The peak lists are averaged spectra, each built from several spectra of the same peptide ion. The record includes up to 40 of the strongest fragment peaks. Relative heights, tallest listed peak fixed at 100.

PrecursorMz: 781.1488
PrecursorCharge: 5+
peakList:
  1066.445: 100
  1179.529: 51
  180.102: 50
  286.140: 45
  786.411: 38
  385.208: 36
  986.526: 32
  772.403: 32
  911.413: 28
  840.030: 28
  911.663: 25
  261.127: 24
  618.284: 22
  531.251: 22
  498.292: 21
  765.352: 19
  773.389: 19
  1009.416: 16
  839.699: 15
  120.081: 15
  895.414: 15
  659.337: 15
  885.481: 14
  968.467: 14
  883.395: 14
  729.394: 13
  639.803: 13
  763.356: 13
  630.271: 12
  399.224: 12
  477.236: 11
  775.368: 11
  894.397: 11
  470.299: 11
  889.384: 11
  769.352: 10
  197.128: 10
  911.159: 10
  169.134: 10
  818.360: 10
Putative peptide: LM[+15.9949]LANGQHEVEFPVDQC[+57.0215]M[+15.9949]NFHADNLSLHENGM[+15.9949]R (tentative)
Annotated peaks:
- 839.699: y21+++
- 261.127: b2
- 1066.445: b18++
- 197.128: b2-CH4SO
- 120.081: imm(F)
- 840.030: y21+++ isotope

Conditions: Sample source (organism): Escherichia coli. Ions fragmented via HCD.